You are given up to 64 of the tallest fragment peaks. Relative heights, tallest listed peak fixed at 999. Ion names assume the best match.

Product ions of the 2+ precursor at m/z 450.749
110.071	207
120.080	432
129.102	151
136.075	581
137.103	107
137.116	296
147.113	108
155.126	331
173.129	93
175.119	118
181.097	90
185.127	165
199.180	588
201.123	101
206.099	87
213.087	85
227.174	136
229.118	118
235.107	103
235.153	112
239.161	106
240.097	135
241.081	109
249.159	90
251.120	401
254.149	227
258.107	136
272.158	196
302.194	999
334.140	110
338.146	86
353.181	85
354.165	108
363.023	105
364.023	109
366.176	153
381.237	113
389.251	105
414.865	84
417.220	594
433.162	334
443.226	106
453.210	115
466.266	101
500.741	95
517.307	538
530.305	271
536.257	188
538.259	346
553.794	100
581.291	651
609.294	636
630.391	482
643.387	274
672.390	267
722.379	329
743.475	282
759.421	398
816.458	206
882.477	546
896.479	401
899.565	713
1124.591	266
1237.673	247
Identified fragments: y(1)+ (155.126) | y(2)+ (302.194) | y(3)+ (417.220) | y(4)+ (530.305) | y(5)+ (643.387) | b(2)+ (258.107) | y(1)-H2O+ (137.116) | b(2)-H2O+ (240.097) | b(2)-NH3+ (241.081) | b(3)-H2O+ (353.181) | b(3)-NH3+ (354.165) | b(4)-H2O+ (466.266) | b(5)-H2O+ (581.291) | imm F (120.080)
Putative peptide: QELIDFK[Label:13C(6)15N(2)], low, 50%; else QELLDFK[Label:13C(6)15N(2)], low, 50%
Mass alone cannot separate the I and L versions.
Neutral mass: 899.483 Da

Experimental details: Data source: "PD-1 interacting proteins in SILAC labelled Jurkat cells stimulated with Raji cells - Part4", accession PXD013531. The sample under study is from Homo sapiens. Recorded for this sample: strain: Jurkat T cells with heavy-labelled Raji B cells; material: PD-1-OST affinity-purified complexes from cell lysate; extract: Strep-Tactin affinity purification. Digestion enzyme: trypsin. The instrument used was Orbitrap Fusion Lumos. Where isotope peaks gave a fragment's charge, it was converted to its singly charged m/z.